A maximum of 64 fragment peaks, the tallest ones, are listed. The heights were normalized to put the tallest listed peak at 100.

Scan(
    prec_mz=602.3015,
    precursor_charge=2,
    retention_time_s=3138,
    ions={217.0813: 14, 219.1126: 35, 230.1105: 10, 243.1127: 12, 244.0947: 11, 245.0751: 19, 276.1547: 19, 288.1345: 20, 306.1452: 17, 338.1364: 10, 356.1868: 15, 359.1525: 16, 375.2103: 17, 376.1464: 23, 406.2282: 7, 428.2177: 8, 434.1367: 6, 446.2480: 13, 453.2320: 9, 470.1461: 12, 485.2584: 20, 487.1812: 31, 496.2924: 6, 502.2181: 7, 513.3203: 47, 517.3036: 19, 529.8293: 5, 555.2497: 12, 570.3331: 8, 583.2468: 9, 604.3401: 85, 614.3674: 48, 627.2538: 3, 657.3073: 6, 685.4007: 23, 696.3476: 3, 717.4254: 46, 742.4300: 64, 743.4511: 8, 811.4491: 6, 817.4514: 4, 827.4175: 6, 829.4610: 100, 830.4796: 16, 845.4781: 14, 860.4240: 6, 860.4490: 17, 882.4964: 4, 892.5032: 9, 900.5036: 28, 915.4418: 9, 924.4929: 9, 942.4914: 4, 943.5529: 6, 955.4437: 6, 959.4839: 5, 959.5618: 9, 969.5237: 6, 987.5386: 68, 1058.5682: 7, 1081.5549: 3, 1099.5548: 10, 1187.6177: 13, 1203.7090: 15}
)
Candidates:
1. DENQISAAVEK 0.99
Monoisotopic mass: 1202.5779 Da | Precursor mass error: +8.8 ppm | Intensity explained: 24% | Bond coverage: 6 of 10 | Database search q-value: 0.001 | Source protein: Hydroxysteroid dehydrogenase-like protein 2 (hsdl2, Q6PAY8) | Species: Xenopus laevis | Order not shown by the fragments: D1-E2, A7-V9, E10-K11
Fragment ions: y2 276.1547, y5 517.3036, y6 604.3401, y7 717.4254, y8 845.4781, b2 245.0751, b4 487.1812, y9-17 942.4914, b4-17 470.1461, b5-17 583.2468, a2 217.0813

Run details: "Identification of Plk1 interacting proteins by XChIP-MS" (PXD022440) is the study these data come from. Derived from Xenopus laevis. Protease used: trypsin. The data come from TripleTOF 4600.